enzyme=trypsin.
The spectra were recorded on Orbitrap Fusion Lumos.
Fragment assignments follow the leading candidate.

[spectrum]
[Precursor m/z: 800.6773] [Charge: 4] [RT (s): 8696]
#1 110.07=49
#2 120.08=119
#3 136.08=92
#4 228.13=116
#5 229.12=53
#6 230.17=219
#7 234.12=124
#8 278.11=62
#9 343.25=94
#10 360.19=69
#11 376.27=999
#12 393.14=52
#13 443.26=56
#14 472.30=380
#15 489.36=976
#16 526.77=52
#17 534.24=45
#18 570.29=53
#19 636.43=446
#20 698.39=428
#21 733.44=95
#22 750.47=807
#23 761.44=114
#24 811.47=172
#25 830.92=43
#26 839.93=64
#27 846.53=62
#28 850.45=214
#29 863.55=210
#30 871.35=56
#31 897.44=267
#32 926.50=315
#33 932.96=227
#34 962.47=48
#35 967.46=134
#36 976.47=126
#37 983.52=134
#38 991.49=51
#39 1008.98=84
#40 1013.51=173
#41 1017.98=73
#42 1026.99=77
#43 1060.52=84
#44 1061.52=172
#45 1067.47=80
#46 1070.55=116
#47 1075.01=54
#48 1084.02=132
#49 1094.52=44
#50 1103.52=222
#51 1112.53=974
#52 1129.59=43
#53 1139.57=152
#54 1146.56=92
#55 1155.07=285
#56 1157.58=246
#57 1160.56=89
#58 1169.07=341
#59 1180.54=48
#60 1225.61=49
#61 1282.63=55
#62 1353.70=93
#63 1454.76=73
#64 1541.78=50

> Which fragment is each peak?
376.27 y1
489.36 y2
636.43 y3
750.47 y4
863.55 y5
343.25 b1
472.30 b2
698.39 b4
811.47 b5
926.50 b6
983.52 b7
1070.55 b8
1157.58 b9
1353.70 b11
1454.76 b12
1541.78 b13
839.93 b14++
897.44 b15++
932.96 b16++
976.47 b17++
1026.99 b18++
1084.02 b19++
1112.53 b20++
1169.07 b21++
1225.61 b22++
1282.63 b23++
733.44 y4-NH3
846.53 y5-NH3
1139.57 b9-H2O
830.92 b14-H2O++
967.46 b17-H2O++
1017.98 b18-H2O++
1075.01 b19-H2O++
1103.52 b20-H2O++
1160.56 b21-NH3++
1129.59 a9
228.13 int IN
229.12 int LD
110.07 immonium H
120.08 immonium F
230.17 intact tag

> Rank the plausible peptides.
- (tmt)-IEPELDGSSPVTSHDASTNGLINFIK(tmt) 99%

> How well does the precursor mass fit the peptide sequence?
Error in ppm: -0.4 (calculated m/z 800.6776).

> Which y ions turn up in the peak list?
y1, y2, y3, y4 and y5.

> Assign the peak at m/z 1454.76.
m/z 1454.76 is labelled b12, which refers to the first 12 residues (IEPELDGSSPVT), charge 1+.

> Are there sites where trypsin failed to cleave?
No missed sites.